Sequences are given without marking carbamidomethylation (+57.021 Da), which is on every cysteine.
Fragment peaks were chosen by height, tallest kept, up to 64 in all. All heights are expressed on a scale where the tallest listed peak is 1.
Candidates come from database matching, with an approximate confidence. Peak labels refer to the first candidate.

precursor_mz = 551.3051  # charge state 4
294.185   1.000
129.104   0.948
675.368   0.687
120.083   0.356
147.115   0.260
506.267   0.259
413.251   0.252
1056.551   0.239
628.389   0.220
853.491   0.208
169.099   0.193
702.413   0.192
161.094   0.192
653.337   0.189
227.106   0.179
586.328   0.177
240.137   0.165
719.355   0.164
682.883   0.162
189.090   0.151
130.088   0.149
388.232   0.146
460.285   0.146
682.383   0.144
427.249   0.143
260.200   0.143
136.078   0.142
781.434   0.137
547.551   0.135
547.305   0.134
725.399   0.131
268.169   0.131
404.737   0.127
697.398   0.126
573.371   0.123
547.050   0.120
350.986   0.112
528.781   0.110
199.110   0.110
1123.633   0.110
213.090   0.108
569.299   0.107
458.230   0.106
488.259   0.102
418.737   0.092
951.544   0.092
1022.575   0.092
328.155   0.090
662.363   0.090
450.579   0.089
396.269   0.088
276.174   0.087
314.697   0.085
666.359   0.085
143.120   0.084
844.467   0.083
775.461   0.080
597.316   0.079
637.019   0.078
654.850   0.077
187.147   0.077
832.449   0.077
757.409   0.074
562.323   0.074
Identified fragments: 294.185 y2, 129.104 y1-18, 675.368 y12^2+, 120.083 imm F, 147.115 y1, 506.267 y4, 853.491 b8, 169.099 internal PA, 653.337 y5, 227.106 internal PE, 586.328 b5, 240.137 b2-18, 130.088 y1-17, 427.249 b8^2+, 781.434 y6, 547.551 precursor-17^4+ iso2, 547.305 precursor-17^4+ iso1, 268.169 internal PAV, 547.050 precursor-17^4+, 199.110 internal PE-28, 1123.633 y10, 213.090 internal PD, 569.299 b5-17, 458.230 b4, 488.259 y4-18, 418.737 b8-17^2+, 951.544 y8, 1022.575 y9, 328.155 internal PET, 450.579 y12^3+, 396.269 internal KPAV, 276.174 y2-18, 666.359 y12-18^2+, 637.019 b18^3+, 654.850 b13^2+, 562.323 y10^2+
Sequences that fit:
1. KEAEKPAVPETAGIKFPDFK, firm, 99%
Protein: DNA methyltransferase 1-associated protein 1 (DMAP1, Q9NPF5)
Residues: 297-316
Taxon: Homo sapiens
Neutral mass: 2201.191 Da
Order not fixed by the main ion series: K1-E4, P6-V8, P9-E10, P17-D18

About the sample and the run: Derived from Homo sapiens. Proteins were digested with trypsin. Precursor fragmentation: HCD.